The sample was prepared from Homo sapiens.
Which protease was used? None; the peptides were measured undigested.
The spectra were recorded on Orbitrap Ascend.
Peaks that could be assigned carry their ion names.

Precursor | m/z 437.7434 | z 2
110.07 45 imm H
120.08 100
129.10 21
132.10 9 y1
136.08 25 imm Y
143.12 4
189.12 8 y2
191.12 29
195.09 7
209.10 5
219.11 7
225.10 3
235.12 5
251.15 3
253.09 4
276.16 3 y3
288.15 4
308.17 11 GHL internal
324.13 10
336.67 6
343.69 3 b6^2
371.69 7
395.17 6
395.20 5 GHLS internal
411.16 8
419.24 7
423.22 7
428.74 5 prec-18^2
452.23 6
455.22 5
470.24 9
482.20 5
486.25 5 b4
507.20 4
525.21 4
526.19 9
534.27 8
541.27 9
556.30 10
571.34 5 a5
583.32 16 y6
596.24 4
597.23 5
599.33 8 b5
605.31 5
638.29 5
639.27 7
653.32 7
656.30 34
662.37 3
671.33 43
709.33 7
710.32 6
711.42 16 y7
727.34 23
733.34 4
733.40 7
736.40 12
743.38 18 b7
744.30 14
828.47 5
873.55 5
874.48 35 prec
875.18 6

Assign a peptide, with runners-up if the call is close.
YKGHLSGL - very strong
Probably mixed in: HPALHDAL (2+), giving b2 235.12, b4 419.24, y4 455.22, b5 556.30, b6 671.33, y7 736.40